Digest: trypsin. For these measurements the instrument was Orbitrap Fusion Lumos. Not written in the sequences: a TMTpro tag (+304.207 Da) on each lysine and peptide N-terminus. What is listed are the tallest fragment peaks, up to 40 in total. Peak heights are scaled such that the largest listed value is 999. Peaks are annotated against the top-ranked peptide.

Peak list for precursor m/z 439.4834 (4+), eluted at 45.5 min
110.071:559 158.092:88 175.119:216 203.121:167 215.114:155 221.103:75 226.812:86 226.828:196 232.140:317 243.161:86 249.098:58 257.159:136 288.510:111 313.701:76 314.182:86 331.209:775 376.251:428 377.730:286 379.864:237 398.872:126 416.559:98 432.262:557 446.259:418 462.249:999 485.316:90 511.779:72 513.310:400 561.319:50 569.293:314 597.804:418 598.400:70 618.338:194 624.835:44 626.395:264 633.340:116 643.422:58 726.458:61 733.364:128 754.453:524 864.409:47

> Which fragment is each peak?
y1 at 175.119 | y2 at 232.140 | y3 at 331.209 | y4 at 462.249 | y5 at 561.319 | y6 at 618.338 | y7 at 733.364 | y8 at 864.409 | b1 at 376.251 | b2 at 513.310 | b2 2+ at 257.159 | b3 at 626.395 | b3 2+ at 313.701 | b4 at 754.453 | b4 2+ at 377.730 | b5 2+ at 446.259 | b6 2+ at 511.779 | b7 2+ at 569.293 | b7 3+ at 379.864 | b8 2+ at 597.804 | b8 3+ at 398.872 | y1-NH3 at 158.092 | y2-NH3 at 215.114 | y3-NH3 at 314.182 | a2 at 485.316 | a3 at 598.400 | a4 at 726.458 | H immonium at 110.071

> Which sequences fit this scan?
AHLQHMDGVMVGR [0.99]

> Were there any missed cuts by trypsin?
No missed cleavages.

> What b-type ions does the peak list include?
b1, b2, b3, b4, b5, b6, b7 and b8.